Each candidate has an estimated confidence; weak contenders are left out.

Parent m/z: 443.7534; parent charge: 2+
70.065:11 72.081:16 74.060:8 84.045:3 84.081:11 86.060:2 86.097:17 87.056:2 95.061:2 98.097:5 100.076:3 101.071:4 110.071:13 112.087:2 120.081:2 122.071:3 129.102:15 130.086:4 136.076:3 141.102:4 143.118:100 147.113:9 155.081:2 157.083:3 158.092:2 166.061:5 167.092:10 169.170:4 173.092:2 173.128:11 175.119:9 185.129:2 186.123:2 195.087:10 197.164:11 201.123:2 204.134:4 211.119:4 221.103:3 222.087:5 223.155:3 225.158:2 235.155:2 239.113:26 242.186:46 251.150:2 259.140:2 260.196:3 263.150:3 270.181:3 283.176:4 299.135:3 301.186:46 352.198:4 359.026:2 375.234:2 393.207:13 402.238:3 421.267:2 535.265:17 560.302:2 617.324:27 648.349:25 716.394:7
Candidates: {"(+57.02)-LVGGTTPGK": 0.90}
Precursor mass error: +0.3 ppm; Explained intensity: 59%; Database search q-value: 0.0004; Precursor neutral mass: 885.492 Da; Stretches of unproven order: G4-T5
Marked peaks: {"70.065": "Imm-P", "72.081": "Imm-V", "74.060": "Imm-T", "84.081": "Imm-K-NH3", "86.097": "Imm-L/I", "129.102": "y1-H2O", "130.086": "y1-NH3", "143.118": "a1", "147.113": "y1", "155.081": "int. PG", "186.123": "y2-H2O", "204.134": "y2", "242.186": "a2", "270.181": "b2", "283.176": "y3-H2O", "301.186": "y3", "402.238": "y4", "560.302": "y6", "617.324": "y7", "716.394": "y8"}

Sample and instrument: Sample conditions: material: liver. The protease here was trypsin. Fragmentation used: HCD.